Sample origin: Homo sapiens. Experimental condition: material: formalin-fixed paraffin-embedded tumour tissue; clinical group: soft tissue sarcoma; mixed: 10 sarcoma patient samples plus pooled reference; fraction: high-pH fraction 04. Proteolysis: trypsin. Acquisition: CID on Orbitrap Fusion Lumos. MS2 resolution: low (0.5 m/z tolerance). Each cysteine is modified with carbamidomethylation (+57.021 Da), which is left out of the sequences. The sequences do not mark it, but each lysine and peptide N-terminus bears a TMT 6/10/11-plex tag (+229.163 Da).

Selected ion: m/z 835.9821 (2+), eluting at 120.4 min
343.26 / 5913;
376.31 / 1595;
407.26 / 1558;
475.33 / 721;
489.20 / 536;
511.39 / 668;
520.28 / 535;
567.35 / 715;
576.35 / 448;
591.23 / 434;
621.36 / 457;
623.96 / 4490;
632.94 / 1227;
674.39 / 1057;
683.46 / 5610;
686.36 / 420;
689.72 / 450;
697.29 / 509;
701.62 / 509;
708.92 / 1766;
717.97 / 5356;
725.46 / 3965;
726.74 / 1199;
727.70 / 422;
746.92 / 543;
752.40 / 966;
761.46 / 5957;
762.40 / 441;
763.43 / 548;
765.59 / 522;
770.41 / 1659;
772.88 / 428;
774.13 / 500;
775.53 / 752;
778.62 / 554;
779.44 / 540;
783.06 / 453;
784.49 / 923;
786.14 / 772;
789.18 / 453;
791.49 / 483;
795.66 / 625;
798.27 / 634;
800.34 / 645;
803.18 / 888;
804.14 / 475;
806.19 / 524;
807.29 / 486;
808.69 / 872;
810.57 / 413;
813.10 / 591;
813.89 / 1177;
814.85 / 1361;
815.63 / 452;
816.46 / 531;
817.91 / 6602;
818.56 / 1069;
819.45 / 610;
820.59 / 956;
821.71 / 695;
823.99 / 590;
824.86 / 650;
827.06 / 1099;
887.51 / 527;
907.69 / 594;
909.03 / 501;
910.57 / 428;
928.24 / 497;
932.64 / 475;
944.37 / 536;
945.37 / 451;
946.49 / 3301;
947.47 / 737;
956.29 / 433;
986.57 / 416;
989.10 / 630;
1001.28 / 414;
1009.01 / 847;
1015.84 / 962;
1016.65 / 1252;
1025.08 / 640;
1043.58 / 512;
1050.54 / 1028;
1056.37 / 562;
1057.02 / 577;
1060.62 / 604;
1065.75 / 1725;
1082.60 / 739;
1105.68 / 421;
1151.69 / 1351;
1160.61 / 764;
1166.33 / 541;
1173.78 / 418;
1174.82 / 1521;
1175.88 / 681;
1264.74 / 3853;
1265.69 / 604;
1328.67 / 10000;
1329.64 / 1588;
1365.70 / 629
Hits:
1) IPADVDPLTITSSL [confident]
Modified residues: only the fixed ones
Molecular formula: C72[13C]4H128N15[15N]O25
Monoisotopic mass: 1669.9341 Da
Precursor mass error: +9.3 ppm
Backbone bonds with an ion: 7 of 13
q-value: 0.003
From protein: Alpha-crystallin B chain (CRYAB, P02511)
Residues: 124-137
Neutral mass: 1669.950 Da
Specificity: one end was not made by the enzyme
Stretches of unproven order: P2-A3, D4-V5, D6-L8, S12-L14
Peak identities:
343.26 → b1
407.26 → y4
511.39 → b3
520.28 → y5
621.36 → y6
725.46 → b5
827.06 → precursor-H2O++
946.49 → y9
947.47 → y9 M+1
1050.54 → b8
1151.69 → b9
1160.61 → y11
1264.74 → b10
1265.69 → b10 M+1
1328.67 → y13
1329.64 → y13 M+1
1365.70 → b11